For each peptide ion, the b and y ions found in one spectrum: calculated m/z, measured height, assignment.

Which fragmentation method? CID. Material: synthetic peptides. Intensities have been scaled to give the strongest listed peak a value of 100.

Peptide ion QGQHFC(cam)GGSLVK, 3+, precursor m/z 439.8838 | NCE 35
• 434.223 100 (y8^2)
• 560.340 10 (y6)
• 299.640 3 (b5^2)
• 503.319 3 (y5)
• 598.273 3 (b5)
• 360.689 2 (y7^2)
• 502.753 2 (y9^2)
• 595.293 2 (y11^2)
• 147.113 1 (y1)

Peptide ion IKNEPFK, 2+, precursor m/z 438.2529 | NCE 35
• 634.320 100 (y5)
• 381.711 44 (y6^2)
• 391.234 21 (y3)
• 762.414 16 (y6)
• 242.186 12 (b2)
• 485.272 8 (b4)
• 729.393 8 (b6)
• 356.229 4 (b3)
• 147.113 3 (y1)
• 520.277 3 (y4)
• 243.140 2 (b4^2)
• 294.181 2 (y2)
• 365.200 1 (b6^2)

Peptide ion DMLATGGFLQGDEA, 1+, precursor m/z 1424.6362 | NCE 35
• 1335.589 100 (b13)
• 994.448 69 (y10)
• 1034.498 66 (b10)
• 906.439 60 (b9)
• 1065.485 50 (y11)
• 893.400 41 (y9)
• 1206.546 39 (b12)
• 793.355 36 (b8)
• 1178.569 30 (y12)
• 632.289 28 (y6)
• 1091.519 26 (b11)
• 836.378 11 (y8)
• 519.205 10 (y5)
• 779.357 10 (y7)
• 1309.609 5 (y13)
• 646.286 4 (b7)
• 431.196 1 (b4)
• 532.244 1 (b5)
• 589.265 1 (b6)

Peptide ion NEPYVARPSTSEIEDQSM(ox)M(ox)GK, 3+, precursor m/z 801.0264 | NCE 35
• 1079.493 100 (y19^2)
• 899.901 11 (y16^2)
• 787.378 10 (b14^2)
• 722.857 7 (b13^2)
• 957.365 7 (y8)
• 786.332 6 (y14^2)
• 828.323 6 (y7)
• 830.416 6 (b7)
• 585.237 5 (y5)
• 666.315 5 (b12^2)
• 737.805 5 (y13^2)
• 949.435 5 (y17^2)
• 1070.449 5 (y9)
• 601.794 4 (b11^2)
• 864.382 4 (y15^2)
• 908.921 4 (b16^2)
• 713.296 3 (y6)
• 1025.955 3 (b18^2)
• 1099.472 3 (b19^2)
• 244.093 2 (b2)
• 498.205 2 (y4)
• 603.277 2 (b5)
• 694.289 2 (y12^2)
• 952.437 2 (b17^2)
• 1030.967 2 (y18^2)
• 1127.983 2 (b20^2)
• 341.146 1 (b3)
• 351.170 1 (y3)
• 479.186 1 (y8^2)
• 535.728 1 (y9^2)
• 600.250 1 (y10^2)
• 643.766 1 (y11^2)
• 844.892 1 (b15^2)
• 1331.623 1 (b12)

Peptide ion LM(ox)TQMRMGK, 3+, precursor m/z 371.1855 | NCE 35
• 426.215 100 (y7^2)
• 499.733 68 (y8^2)
• 362.174 58 (b3)
• 490.233 19 (b4)
• 491.276 19 (y4)
• 335.175 13 (y3)
• 483.222 12 (b8^2)
• 261.127 8 (b2)
• 311.662 7 (y5^2)
• 147.113 4 (y1)
• 246.142 4 (y4^2)
• 389.191 4 (b6^2)
• 454.711 4 (b7^2)
• 622.316 4 (y5)
• 375.691 3 (y6^2)
• 204.134 1 (y2)

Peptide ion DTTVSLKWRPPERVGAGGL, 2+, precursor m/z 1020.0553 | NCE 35
• 962.542 100 (y18^2)
• 952.521 37 (y10)
• 954.508 14 (b18^2)
• 1087.589 12 (b9)
• 629.373 11 (y7)
• 1410.738 8 (b12)
• 931.488 5 (b8)
• 783.923 4 (b13^2)
• 897.487 3 (b16^2)
• 711.902 2 (y13^2)
• 768.444 2 (y14^2)
• 811.960 2 (y15^2)
• 855.468 2 (y9)
• 861.494 2 (y16^2)
• 861.968 2 (b15^2)
• 912.018 2 (y17^2)
• 925.997 2 (b17^2)
• 1108.622 2 (y11)
• 1294.702 2 (y12)

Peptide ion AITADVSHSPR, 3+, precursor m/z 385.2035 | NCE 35
• 485.241 100 (y9^2)
• 185.128 10 (b2)
• 341.685 3 (y6^2)
• 434.717 3 (y8^2)
• 286.176 2 (b3)
• 399.199 1 (y7^2)
• 490.246 1 (b10^2)

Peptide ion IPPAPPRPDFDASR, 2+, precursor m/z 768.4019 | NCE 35
• 941.520 100 (b9)
• 1203.616 97 (b11)
• 595.283 91 (y5)
• 711.860 79 (y13^2)
• 333.188 65 (y3)
• 663.333 36 (y12^2)
• 579.289 24 (y10^2)
• 729.441 13 (b7)
• 807.363 11 (y7)
• 1325.660 9 (y12)
• 1361.685 9 (b13)
• 826.493 7 (b8)
• 1157.570 7 (y10)
• 1228.607 7 (y11)
• 637.830 6 (b12^2)
• 710.310 6 (y6)
• 404.185 5 (y7^2)
• 379.234 4 (b4)
• 448.215 4 (y4)
• 476.287 3 (b5)
• 1060.517 3 (y9)
• 1274.653 3 (b12)
• 262.151 2 (y2)
• 308.197 2 (b3)
• 413.750 2 (b8^2)
• 471.264 2 (b9^2)
• 482.236 2 (y8^2)
• 530.762 2 (y9^2)
• 544.798 2 (b10^2)
• 573.340 2 (b6)
• 602.311 2 (b11^2)
• 614.807 2 (y11^2)
• 1088.589 2 (b10)
• 963.464 1 (y8)

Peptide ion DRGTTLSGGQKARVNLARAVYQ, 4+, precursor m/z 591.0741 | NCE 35
• 739.073 100 (b21^3)
• 859.476 82 (y16^2)
• 815.960 60 (y15^2)
• 694.910 53 (y12^2)
• 544.309 38 (y15^3)
• 684.719 36 (b20^3)
• 630.862 29 (y11^2)
• 531.252 27 (b5)
• 644.336 27 (b6)
• 787.450 24 (y14^2)
• 573.320 22 (y16^3)
• 758.939 22 (y13^2)
• 697.387 16 (y20^3)
• 788.390 16 (b8)
• 731.368 13 (b7)
• 514.610 9 (b15^3)
• 611.015 9 (y17^3)
• 707.383 9 (y6)
• 310.140 7 (y2)
• 443.573 7 (b13^3)
• 487.239 7 (b10^2)
• 525.302 7 (y14^3)
• 551.286 7 (b11^2)
• 552.304 7 (b16^3)
• 575.983 7 (b17^3)
• 714.389 7 (b14^2)
• 845.411 7 (b9)
• 973.470 7 (b10)
• 628.017 4 (b18^3)
• 636.346 4 (y5)
• 651.696 4 (b19^3)
• 771.411 4 (b15^2)
• 476.595 2 (b14^3)
• 820.468 2 (y7)
• 916.018 2 (y17^2)

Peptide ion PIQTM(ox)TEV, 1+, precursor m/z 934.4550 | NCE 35
• 817.376 100 (b7)
• 587.286 36 (b5)
• 339.203 23 (b3)
• 688.333 22 (b6)
• 724.318 17 (y6)
• 440.250 15 (b4)
• 596.260 13 (y5)
• 495.212 5 (y4)
• 348.177 3 (y3)
• 837.402 3 (y7)

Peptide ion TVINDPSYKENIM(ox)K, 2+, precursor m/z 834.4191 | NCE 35
• 1125.561 100 (y9)
• 734.361 58 (y12^2)
• 543.277 26 (b5)
• 563.284 23 (y9^2)
• 677.819 16 (y11^2)
• 1240.588 12 (y10)
• 1354.631 12 (y11)
• 650.318 9 (y5)
• 778.413 9 (y6)
• 1147.563 9 (b10)
• 1374.690 9 (b12)
• 521.275 7 (y4)
• 294.148 5 (y2)
• 314.207 5 (b3)
• 783.895 5 (y13^2)
• 890.425 5 (b8)
• 941.476 5 (y7)
• 1028.508 5 (y8)
• 1261.606 5 (b11)
• 428.250 2 (b4)
• 620.798 2 (y10^2)
• 1467.715 2 (y12)
• 1521.725 2 (b13)

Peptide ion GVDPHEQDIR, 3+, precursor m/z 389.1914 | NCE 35
• 505.239 100 (y8^2)
• 447.725 32 (y7^2)
• 157.097 8 (b2)
• 272.124 5 (b3)
• 288.203 4 (y2)
• 399.199 3 (y6^2)
• 382.172 2 (b7^2)
• 439.686 2 (b8^2)

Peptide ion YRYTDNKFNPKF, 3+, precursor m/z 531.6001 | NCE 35
• 714.357 100 (b11^2)
• 699.310 97 (b5)
• 447.745 79 (y7^2)
• 601.783 39 (b9^2)
• 471.227 31 (b7^2)
• 652.345 27 (y5)
• 650.309 25 (b10^2)
• 483.235 23 (b3)
• 715.365 23 (y11^2)
• 391.234 16 (y3)
• 505.277 16 (y4)
• 584.283 12 (b4)
• 813.353 11 (b6)
• 166.086 7 (y1)
• 326.676 7 (y5^2)
• 544.762 7 (b8^2)
• 390.724 6 (y6^2)
• 320.172 5 (b2)
• 941.448 5 (b7)
• 294.181 4 (y2)
• 637.314 3 (y10^2)
• 350.158 2 (b5^2)
• 407.180 2 (b6^2)
• 1202.559 2 (b9)
• 555.783 1 (y9^2)
• 780.440 1 (y6)

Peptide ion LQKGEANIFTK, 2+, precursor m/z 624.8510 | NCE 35
• 504.280 100 (y9^2)
• 879.457 94 (y8)
• 1007.552 59 (y9)
• 242.150 20 (b2)
• 693.393 16 (y6)
• 395.229 12 (y3)
• 822.436 9 (y7)
• 568.309 8 (y10^2)
• 556.309 6 (b5)
• 854.473 6 (b8)
• 248.160 5 (y2)
• 508.313 5 (y4)
• 1001.541 5 (b9)
• 1102.589 5 (b10)
• 370.245 4 (b3)
• 551.798 4 (b10^2)
• 427.266 3 (b4)
• 741.389 3 (b7)